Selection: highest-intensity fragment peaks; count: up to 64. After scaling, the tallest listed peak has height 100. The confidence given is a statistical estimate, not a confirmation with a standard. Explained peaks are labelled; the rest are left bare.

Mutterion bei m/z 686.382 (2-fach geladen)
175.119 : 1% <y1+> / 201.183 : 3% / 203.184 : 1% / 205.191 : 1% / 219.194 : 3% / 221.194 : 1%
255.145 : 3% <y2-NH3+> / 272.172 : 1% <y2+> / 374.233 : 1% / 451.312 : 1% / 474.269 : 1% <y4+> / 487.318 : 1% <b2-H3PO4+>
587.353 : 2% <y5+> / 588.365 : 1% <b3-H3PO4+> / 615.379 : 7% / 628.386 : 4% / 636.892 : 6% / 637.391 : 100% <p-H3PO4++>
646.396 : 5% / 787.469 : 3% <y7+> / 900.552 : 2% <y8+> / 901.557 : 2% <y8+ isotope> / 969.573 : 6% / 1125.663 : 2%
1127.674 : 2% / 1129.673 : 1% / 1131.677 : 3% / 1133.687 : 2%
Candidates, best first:
  [iTRAQ8plex]-S[Phospho]LTVLTTPR: 99%
Elemental formula: C50[13C]7H103N15[15N]O20P
Calculated monoisotopic mass: 1370.7477 Da
Matched intensity: 69%
Measured neutral mass: 1370.749 Da

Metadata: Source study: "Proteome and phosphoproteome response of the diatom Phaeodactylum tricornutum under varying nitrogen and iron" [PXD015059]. Sample organism: Phaeodactylum tricornutum. Sample details: material: cells; fraction: fraction 1. Tandem mass spectra were obtained on LTQ Orbitrap Velos.